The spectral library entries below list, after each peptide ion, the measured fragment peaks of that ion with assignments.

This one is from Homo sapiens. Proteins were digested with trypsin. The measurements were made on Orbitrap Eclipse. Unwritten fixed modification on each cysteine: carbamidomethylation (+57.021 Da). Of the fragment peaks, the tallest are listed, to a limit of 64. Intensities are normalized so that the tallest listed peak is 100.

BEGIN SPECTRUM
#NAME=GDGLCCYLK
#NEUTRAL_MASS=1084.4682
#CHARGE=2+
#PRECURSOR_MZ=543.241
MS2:
86.096[3] [Imm-L/I]
120.080[3]
127.050[3]
129.102[3] [y1-H2O]
130.085[3] [y1-NH3]
136.075[73] [Imm-Y]
143.081[2]
143.118[3]
145.060[2] [a2]
147.112[6] [y1]
148.138[1]
161.091[8]
171.076[3]
171.112[1]
173.054[4] [b2]
175.118[5]
181.486[17]
187.107[2]
189.086[9]
193.096[2]
199.107[2]
199.179[2]
217.133[2]
221.091[16]
230.077[4] [b3]
233.128[2]
260.196[3] [y2]
297.155[7]
315.163[3]
321.068[2]
329.128[1]
334.139[9]
357.646[1]
367.695[41]
375.234[7]
407.190[2]
418.521[1]
420.734[2]
421.791[1]
423.257[2] [y3]
429.737[1]
436.215[1]
449.225[10]
458.296[10]
484.129[3] [int(CCY)]
490.260[8]
583.289[4] [y4]
621.364[2]
637.329[16]
678.379[7]
685.146[1]
717.365[3]
734.382[100]
743.321[21] [y5]
757.416[3]
765.413[32]
857.371[1]
858.462[2]
864.483[5]
865.497[2]
897.446[18]
913.428[7] [y7]
921.502[16]
984.472[4]
END SPECTRUM
ID confidence: very high